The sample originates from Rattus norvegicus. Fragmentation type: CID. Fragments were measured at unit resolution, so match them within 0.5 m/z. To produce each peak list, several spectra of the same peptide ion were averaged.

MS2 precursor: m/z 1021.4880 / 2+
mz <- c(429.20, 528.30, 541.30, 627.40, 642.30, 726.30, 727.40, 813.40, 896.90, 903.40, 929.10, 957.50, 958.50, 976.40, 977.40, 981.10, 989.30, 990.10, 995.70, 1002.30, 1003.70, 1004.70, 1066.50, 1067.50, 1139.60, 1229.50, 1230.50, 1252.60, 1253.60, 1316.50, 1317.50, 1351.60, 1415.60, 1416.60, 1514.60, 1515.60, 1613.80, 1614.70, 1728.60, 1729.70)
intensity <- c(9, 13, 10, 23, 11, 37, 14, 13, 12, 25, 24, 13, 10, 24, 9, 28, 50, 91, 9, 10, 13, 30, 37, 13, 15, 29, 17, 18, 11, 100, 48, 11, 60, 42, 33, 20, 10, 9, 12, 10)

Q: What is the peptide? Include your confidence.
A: NAKDVVVSYYNFYNM[Oxidation]AK
Estimated confidence: high, 99%
Other candidates: none close

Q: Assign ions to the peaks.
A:
429.20 b4
528.30 b5
627.40 b6
642.30 y5
726.30 b7
727.40 b7 13C
813.40 b8
903.40 y7
929.10 y15^2
976.40 b9
977.40 b9 13C
1066.50 y8
1067.50 y8 13C
1139.60 b10
1229.50 y9
1230.50 y9 13C
1316.50 y10
1317.50 y10 13C
1415.60 y11
1416.60 y11 13C
1514.60 y12
1515.60 y12 13C
1613.80 y13
1614.70 y13 13C
1728.60 y14
1729.70 y14 13C

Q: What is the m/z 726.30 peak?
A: The ion b7 accounts for m/z 726.30: the first 7 residues (NAKDVVV), charge 1+.